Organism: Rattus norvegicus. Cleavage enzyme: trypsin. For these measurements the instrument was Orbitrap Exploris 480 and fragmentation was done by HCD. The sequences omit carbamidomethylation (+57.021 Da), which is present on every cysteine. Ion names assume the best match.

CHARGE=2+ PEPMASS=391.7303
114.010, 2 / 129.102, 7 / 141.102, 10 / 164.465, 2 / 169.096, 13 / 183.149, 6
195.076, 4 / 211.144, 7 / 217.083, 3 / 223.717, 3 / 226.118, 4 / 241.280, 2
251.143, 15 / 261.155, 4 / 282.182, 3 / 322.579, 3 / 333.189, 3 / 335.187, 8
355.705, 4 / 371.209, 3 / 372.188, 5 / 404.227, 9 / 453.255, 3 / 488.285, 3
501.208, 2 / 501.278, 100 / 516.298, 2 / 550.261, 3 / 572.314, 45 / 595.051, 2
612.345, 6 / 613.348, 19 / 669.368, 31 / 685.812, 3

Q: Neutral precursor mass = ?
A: Subtract 1.00728 from the m/z and multiply the result by 2: 781.446 Da.

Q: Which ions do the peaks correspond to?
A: 333.189: y(3) +SAR | 404.227: y(4) +A | 501.278: y(5) +P | 251.143: y(5)^2 | 572.314: y(6) +A | 669.368: y(7) +P | 335.187: y(7)^2 | 211.144: b(2) +LP | 282.182: b(3) +A | 183.149: a(2) | 141.102: internal PA-CO | 169.096: internal PA

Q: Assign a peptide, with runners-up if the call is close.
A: LPAPASAR (confident, 99%)

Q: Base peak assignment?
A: The ion y(5) gives the peak at m/z 501.278; it corresponds to the last 5 residues (PASAR), charge 1+.

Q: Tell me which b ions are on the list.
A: b2 and b3.